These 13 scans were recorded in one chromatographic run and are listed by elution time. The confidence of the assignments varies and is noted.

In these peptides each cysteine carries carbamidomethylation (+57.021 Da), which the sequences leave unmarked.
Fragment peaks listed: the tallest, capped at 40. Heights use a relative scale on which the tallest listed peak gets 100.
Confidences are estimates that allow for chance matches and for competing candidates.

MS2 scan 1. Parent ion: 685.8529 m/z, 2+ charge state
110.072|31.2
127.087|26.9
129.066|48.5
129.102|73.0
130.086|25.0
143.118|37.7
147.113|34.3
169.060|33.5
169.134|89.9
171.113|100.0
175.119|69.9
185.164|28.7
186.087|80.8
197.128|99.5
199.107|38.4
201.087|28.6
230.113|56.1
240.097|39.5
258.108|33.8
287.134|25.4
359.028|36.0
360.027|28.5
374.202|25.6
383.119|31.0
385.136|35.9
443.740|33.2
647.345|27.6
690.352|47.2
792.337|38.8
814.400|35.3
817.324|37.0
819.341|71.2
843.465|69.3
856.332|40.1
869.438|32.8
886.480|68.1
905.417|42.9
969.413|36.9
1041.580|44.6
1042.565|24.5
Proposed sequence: ANTPTPVSQEK(carb)R (0.40)
Marked peaks: [(169.060, "b2-17"), (175.119, "y1"), (186.087, "b2"), (287.134, "b3"), (443.740, "y7^2"), (690.352, "y5"), (869.438, "y7-17"), (886.480, "y7")]

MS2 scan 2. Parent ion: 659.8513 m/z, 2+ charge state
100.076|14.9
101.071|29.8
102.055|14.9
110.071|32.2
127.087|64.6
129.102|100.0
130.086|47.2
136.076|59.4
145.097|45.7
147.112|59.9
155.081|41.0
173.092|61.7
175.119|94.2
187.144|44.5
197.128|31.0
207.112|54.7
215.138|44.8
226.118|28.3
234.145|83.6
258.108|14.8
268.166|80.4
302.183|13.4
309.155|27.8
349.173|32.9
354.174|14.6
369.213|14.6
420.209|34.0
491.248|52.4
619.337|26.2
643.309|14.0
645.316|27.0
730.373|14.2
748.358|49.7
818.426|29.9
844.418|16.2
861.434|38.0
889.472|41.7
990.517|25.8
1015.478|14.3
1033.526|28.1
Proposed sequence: not identified

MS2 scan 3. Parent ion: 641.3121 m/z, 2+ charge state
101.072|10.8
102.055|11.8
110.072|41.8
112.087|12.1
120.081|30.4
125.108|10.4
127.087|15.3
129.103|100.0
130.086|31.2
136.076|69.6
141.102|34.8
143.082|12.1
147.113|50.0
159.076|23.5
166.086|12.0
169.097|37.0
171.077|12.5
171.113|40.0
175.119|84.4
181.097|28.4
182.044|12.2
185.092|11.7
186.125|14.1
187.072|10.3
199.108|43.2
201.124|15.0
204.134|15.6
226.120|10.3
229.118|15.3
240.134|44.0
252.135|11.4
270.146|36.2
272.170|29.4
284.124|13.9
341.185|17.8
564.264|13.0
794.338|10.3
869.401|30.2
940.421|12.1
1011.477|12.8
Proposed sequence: TPAAASAFTGSDGK selected as M+1 (0.99)
Marked peaks: [(120.081, "imm. F"), (129.103, "y1-18"), (130.086, "y1-17"), (147.113, "y1"), (171.113, "a2"), (181.097, "b2-18"), (186.125, "y2-18"), (199.108, "b2"), (204.134, "y2"), (240.134, "internal-PAA"), (252.135, "b3-18"), (270.146, "b3"), (341.185, "b4"), (564.264, "y6"), (869.401, "y9"), (1011.477, "y11")]

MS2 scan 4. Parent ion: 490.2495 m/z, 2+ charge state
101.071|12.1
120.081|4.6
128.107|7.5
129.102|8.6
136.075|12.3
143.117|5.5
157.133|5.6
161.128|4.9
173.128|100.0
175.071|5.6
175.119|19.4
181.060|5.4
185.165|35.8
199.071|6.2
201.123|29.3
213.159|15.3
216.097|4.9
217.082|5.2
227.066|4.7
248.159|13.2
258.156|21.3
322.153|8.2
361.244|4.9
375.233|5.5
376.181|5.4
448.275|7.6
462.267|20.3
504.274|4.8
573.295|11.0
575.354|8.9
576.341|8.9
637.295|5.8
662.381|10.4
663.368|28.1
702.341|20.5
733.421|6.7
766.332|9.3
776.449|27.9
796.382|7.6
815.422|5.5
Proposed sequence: EDASLSSIR selected as M+2 (0.99)
Marked peaks: [(175.119, "y1"), (217.082, "a2"), (227.066, "b2-18"), (375.233, "y3"), (462.267, "y4"), (575.354, "y5"), (662.381, "y6"), (733.421, "y7")]

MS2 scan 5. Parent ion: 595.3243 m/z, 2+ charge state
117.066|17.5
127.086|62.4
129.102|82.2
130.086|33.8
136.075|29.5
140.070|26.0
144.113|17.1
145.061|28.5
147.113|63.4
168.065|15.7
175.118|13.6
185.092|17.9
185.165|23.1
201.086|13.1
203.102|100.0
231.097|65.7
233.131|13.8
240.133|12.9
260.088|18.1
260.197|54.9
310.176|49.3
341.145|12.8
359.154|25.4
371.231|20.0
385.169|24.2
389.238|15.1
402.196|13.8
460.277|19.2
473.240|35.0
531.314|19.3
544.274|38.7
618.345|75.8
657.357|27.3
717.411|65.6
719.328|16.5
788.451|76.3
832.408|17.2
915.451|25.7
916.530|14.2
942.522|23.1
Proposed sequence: TEK(carb)AVSAAELK (0.90)
Marked peaks: [(129.102, "y1-18"), (130.086, "y1-17"), (147.113, "y1"), (201.086, "internal-AE"), (203.102, "a2"), (231.097, "b2"), (260.197, "y2"), (359.154, "internal-SAAE"), (371.231, "y3-18"), (385.169, "b3-17"), (389.238, "y3"), (402.196, "b3"), (460.277, "y4"), (473.240, "b4"), (531.314, "y5"), (618.345, "y6"), (717.411, "y7"), (788.451, "y8"), (942.522, "y9-17")]

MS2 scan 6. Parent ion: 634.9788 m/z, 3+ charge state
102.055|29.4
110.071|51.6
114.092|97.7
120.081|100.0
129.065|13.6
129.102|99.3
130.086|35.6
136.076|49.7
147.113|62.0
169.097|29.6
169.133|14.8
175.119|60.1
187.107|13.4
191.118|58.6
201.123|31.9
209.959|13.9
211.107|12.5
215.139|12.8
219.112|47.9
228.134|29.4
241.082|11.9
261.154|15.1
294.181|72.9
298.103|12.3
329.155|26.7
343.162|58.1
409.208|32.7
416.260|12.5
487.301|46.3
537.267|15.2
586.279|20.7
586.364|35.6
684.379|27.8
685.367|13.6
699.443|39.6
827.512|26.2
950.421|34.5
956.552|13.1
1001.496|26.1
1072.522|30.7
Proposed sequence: (ac)-VNSDLM(ox)LASQTVHTSNK (0.40)
Marked peaks: [(110.071, "imm. H"), (114.092, "a1"), (129.102, "y1-18"), (130.086, "y1-17"), (147.113, "y1"), (228.134, "a2"), (261.154, "y2"), (343.162, "b3"), (685.367, "y6"), (1001.496, "y9"), (1072.522, "y10")]

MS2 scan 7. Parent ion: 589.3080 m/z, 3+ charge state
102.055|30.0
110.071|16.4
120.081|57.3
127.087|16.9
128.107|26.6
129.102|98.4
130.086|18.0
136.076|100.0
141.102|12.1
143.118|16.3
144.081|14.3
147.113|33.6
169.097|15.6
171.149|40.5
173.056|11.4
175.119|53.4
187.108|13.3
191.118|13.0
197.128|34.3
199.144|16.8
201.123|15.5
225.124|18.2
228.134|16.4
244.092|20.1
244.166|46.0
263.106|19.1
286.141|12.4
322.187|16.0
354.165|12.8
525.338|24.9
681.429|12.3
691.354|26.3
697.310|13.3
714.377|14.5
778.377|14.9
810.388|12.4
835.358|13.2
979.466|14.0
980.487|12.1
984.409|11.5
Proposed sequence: IAHVM(ox)DGEDVGVPALPK selected as M+2 (0.90)
Marked peaks: [(102.055, "imm. E"), (110.071, "imm. H"), (129.102, "y1-18"), (130.086, "y1-17"), (147.113, "y1"), (244.166, "y2"), (322.187, "b3"), (525.338, "y5"), (681.429, "y7"), (984.409, "b9")]

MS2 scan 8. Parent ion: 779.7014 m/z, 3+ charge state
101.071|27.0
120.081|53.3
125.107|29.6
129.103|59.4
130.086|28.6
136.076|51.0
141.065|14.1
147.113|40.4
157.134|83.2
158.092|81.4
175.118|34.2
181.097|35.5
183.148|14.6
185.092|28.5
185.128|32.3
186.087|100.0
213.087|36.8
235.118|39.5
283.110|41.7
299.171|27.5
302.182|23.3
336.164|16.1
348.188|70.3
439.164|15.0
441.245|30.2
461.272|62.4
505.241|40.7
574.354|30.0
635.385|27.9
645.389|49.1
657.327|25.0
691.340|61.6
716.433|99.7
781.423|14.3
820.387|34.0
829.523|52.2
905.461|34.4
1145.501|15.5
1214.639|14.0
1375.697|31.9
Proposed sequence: ALNADPHTPPLPDFETDGPM(ox)GK selected as M+1 (0.60)
Marked peaks: [(120.081, "imm. F"), (129.103, "y1-18"), (130.086, "y1-17"), (147.113, "y1"), (157.134, "a2"), (185.128, "b2"), (299.171, "b3"), (336.164, "internal-PHT"), (441.245, "y5-64"), (505.241, "y5"), (820.387, "b8")]

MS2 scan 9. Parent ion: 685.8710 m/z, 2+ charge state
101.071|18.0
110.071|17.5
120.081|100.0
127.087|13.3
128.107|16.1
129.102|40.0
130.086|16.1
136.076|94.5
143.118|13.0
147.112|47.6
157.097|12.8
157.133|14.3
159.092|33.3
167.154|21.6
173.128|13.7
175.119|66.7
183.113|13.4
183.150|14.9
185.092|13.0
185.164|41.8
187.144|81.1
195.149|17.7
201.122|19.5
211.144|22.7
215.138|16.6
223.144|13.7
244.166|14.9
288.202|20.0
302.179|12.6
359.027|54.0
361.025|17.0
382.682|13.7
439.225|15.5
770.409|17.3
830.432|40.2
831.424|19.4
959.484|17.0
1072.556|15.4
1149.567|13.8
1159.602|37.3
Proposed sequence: LPSLEGDLQEIR selected as M+1 (0.99)
Marked peaks: [(101.071, "imm. Q"), (175.119, "y1"), (183.150, "a2"), (211.144, "b2"), (288.202, "y2"), (830.432, "y7"), (959.484, "y8"), (1072.556, "y9"), (1159.602, "y10")]

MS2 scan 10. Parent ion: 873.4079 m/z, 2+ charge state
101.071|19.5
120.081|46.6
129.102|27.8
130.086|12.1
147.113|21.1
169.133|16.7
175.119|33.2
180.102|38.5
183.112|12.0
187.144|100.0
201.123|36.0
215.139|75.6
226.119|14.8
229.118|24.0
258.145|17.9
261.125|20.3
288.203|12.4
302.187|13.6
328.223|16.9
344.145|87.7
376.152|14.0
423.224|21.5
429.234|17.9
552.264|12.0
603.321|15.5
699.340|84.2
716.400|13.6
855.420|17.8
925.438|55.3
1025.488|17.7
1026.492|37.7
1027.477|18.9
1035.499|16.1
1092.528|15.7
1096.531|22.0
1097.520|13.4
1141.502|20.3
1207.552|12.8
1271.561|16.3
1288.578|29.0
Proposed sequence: LDDIFDTPEPYYTR selected as M+1 (0.99)
Marked peaks: [(120.081, "imm. F"), (175.119, "y1"), (201.123, "a2"), (229.118, "b2"), (261.125, "internal-PY"), (344.145, "b3"), (699.340, "y5"), (925.438, "y7"), (1026.492, "y8"), (1141.502, "y9"), (1271.561, "y10-17"), (1288.578, "y10")]

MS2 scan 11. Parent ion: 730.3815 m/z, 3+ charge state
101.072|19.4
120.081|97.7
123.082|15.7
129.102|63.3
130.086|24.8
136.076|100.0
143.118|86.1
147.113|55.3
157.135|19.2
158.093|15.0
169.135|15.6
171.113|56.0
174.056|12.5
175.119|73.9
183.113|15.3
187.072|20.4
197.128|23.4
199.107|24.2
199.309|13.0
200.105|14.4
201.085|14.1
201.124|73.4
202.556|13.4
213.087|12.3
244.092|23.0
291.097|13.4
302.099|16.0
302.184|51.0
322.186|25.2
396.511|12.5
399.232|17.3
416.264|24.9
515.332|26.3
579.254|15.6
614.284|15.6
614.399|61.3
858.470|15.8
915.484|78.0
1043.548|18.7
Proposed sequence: AVLN(deam)GEYLVNAQGEDVVAGIR selected as M+1 (0.75); or AVLNGEYLVN(deam)AQGEDVVAGIR selected as M+1 (0.10)
Marked peaks under the best match: [(101.072, "imm. Q"), (136.076, "imm. Y"), (143.118, "a2"), (158.093, "y1-17"), (171.113, "b2"), (175.119, "y1"), (187.072, "internal-GE"), (200.105, "internal-AQ"), (302.099, "internal-N(deam)GE"), (399.232, "b4"), (416.264, "y4"), (515.332, "y5"), (614.399, "y6"), (858.470, "y8"), (915.484, "y9"), (1043.548, "y10")]

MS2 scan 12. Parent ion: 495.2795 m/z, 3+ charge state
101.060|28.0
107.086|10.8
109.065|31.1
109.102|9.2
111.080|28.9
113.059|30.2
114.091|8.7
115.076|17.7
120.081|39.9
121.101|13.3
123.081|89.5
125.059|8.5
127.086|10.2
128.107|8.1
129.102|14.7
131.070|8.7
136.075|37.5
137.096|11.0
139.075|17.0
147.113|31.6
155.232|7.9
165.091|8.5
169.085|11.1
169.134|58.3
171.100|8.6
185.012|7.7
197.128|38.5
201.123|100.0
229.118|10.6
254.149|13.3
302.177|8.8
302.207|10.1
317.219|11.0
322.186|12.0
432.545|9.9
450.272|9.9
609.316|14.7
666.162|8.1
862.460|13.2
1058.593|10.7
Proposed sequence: DLPVPVGPVYEGLK selected as M+1 (0.85)
Marked peaks: [(129.102, "y1-18"), (136.075, "imm. Y"), (147.113, "y1"), (201.123, "a2"), (229.118, "b2"), (254.149, "internal-PVG"), (317.219, "y3"), (450.272, "internal-PVPVG"), (609.316, "y5"), (862.460, "y8"), (1058.593, "y10")]

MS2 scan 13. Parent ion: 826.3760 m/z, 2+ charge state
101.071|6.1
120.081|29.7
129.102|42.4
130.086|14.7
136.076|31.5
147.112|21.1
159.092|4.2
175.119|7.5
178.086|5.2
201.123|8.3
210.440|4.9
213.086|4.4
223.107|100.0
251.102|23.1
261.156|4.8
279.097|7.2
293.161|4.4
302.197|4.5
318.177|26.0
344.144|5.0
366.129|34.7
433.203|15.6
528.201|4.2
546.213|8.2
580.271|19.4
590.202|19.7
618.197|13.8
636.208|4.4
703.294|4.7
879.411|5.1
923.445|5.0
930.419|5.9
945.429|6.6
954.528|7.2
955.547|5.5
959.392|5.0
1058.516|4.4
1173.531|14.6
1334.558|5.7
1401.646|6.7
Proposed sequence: SYDLDITEIFDGNK with a sodium ion in place of a proton (+21.982 Da) (unlocalised) (0.90)
Marked peaks: [(120.081, "imm. F"), (129.102, "y1-18"), (130.086, "y1-17"), (136.076, "imm. Y"), (147.112, "y1"), (223.107, "a2"), (251.102, "b2"), (261.156, "y2"), (279.097, "internal-YD"), (318.177, "y3"), (344.144, "internal-DLD"), (366.129, "b3"), (433.203, "y4"), (580.271, "y5"), (945.429, "y8"), (959.392, "b8"), (1058.516, "y9"), (1173.531, "y10"), (1401.646, "y12")]

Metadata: The material is from Phaeodactylum tricornutum. 20 µg protein stacked in NuPAGE gel, in-gel trypsin digestion, tip-based strong cation exchange into 4 fractions, C18 desalting; nanoLC (Reprosil C18, 140 min gradient) on Q Exactive HF, data-dependent MS/MS. Recorded for this sample: strain: Pt1 CCMP2561; material: cells; time: 7 days. Digestion: trypsin. Setup: Q Exactive HF, HCD.